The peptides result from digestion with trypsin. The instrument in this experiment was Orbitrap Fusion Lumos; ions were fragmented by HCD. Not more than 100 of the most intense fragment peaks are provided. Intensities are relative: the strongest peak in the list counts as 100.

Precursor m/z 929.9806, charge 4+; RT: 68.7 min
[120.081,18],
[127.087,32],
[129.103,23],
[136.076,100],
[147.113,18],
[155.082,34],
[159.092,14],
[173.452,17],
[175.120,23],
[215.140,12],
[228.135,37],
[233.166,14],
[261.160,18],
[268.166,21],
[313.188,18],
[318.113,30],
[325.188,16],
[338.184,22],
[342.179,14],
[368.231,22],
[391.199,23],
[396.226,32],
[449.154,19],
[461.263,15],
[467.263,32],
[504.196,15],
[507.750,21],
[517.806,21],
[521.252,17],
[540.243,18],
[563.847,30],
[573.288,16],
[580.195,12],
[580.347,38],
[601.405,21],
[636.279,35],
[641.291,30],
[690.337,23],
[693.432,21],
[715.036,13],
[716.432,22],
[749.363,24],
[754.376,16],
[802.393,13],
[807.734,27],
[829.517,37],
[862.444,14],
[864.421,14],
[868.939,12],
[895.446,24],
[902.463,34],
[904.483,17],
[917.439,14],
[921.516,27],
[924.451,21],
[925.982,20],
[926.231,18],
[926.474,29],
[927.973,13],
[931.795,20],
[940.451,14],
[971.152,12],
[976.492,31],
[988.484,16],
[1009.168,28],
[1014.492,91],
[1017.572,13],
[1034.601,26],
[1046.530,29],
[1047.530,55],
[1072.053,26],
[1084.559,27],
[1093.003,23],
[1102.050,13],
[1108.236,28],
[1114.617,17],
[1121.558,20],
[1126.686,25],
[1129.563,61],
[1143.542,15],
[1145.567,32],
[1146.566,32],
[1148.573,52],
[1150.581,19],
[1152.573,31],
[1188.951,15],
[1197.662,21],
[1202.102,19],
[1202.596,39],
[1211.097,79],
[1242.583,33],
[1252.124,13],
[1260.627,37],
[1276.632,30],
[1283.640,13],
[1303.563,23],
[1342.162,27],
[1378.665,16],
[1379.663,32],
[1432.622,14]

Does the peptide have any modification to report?
Yes, it carries deamidation on N15.

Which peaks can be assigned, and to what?
147.113 y1; 601.405 y5; 716.432 y6; 829.517 y7; 1126.686 y10; 563.847 y10 2+; 1072.053 y20 2+; 715.036 y20 3+; 1129.563 y21 2+; 1211.097 y22 2+; 807.734 y22 3+; 1260.627 y23 2+; 1342.162 y24 2+; 1046.530 y28 3+; 1150.581 y32 3+; 155.082 b2; 268.166 b3; 325.188 b4; 396.226 b5; 467.263 b6; 580.347 b7; 693.432 b8; 921.516 b10; 1034.601 b11; 1197.662 b12; 1146.566 b22 2+; 864.421 b25 3+; 129.103 y1-H2O; 1202.102 y22-H2O 2+; 1252.124 y23-NH3 2+; 1017.572 b11-NH3; 976.492 b19-NH3 2+; 127.087 a2; 368.231 a5; 228.135 internal-LN; 313.188 internal-LGAA; 342.179 internal-LNN; 391.199 internal-NLY; 136.076 immonium Y; 1202.596 y22-H2O 2+ 13C

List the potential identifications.
GPLGAALLNNLYVYN[+0.9840]GAEHGHEANNPTVIDINKVK
Conf.: very likely, 95%